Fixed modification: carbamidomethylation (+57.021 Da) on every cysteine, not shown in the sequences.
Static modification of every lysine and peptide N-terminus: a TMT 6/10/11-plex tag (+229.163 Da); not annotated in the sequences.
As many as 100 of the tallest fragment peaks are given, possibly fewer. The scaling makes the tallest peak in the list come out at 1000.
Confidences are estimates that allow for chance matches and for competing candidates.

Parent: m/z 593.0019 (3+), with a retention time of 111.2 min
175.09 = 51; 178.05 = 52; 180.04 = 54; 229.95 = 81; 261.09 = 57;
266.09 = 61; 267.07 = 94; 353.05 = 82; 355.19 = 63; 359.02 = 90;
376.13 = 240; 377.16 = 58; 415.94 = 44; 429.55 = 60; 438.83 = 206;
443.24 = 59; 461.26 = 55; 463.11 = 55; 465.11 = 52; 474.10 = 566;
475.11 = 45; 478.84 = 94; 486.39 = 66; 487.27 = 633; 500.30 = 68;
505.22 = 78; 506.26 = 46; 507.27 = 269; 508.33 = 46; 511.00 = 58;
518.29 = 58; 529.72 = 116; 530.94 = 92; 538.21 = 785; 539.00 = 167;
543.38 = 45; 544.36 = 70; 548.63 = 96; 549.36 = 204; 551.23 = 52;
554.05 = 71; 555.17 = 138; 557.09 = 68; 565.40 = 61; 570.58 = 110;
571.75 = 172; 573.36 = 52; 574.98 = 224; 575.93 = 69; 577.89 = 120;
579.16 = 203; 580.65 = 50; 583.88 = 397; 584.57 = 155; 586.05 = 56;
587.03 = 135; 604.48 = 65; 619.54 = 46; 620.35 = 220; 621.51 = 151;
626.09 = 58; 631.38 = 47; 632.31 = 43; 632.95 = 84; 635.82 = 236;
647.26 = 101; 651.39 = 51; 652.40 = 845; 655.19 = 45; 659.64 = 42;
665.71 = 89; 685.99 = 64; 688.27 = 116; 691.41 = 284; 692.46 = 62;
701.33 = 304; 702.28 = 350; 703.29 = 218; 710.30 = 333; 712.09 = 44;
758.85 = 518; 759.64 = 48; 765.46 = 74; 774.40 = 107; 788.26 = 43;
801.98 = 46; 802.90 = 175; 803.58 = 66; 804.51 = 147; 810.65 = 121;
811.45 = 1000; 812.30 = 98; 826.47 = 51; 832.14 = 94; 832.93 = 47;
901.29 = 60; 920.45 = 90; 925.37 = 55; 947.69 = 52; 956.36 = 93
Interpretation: EN[+0.9840]LDRDIALMK [99%]
Precursor mass error: -1.0 ppm; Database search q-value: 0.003; From protein: Prothrombin (F2, P00734); Position in protein: 457-467; Neutral mass: 1775.984 Da
Peak assignments: y1 (376.13) | y1 isotope (377.16) | b2 (474.10) | b2 isotope (475.11) | b6++ (487.27) | y2 (507.27) | y2 isotope (508.33) | y7++ (538.21) | b8++ (579.16) | y3 (620.35) | b9++ (635.82) | y9++ (652.40) | y4 (691.41) | y4 isotope (692.46) | b10++ (701.33) | b4 (702.28) | y10++ (710.30) | y5 (804.51)

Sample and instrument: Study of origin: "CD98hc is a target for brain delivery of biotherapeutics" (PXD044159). Origin (species): Homo sapiens. Digestion was done with trypsin. Mass spectrometer Orbitrap Fusion, fragmentation CID. The fragment scans are low resolution (about ±0.5 m/z).